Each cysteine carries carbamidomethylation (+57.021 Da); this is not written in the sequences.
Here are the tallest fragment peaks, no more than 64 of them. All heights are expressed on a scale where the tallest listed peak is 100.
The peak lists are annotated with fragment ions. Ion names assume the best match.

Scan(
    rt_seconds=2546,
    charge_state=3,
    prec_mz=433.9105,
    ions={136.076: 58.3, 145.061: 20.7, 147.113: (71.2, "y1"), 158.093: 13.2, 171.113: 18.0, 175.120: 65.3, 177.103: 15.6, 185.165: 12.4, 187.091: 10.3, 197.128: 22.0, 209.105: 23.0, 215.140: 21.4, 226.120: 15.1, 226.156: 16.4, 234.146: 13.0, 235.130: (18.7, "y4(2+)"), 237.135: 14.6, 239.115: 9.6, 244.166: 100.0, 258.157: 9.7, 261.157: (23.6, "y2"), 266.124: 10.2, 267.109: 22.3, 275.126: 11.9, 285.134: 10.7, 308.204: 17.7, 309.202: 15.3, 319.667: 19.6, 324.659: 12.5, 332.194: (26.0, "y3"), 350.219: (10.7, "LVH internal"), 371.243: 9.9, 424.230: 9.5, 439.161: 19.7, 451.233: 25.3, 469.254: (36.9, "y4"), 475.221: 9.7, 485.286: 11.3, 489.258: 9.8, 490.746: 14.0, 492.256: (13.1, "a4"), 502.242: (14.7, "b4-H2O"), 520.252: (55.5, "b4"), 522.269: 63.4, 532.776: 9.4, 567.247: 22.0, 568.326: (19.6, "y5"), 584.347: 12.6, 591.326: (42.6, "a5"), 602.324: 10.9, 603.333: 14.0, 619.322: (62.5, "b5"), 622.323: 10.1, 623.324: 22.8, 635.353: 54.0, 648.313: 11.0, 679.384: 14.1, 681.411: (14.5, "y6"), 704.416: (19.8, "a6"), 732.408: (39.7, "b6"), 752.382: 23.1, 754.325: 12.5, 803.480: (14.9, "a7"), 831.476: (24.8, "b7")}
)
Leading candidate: RFESVLVHANK, 0.99
Monoisotopic mass: 1298.7095 Da
Error: +0.1 ppm
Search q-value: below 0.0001
Residues whose order the peaks leave open: R1-S4

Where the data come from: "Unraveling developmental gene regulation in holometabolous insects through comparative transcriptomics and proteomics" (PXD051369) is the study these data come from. Organism of origin: Bombyx mori. Experimental condition: material: whole animal; time: pupa, day 3 post-pupation; stage: pupa. The protease used was trypsin. Peptides were fragmented with HCD and the spectra were recorded on Orbitrap Exploris 480.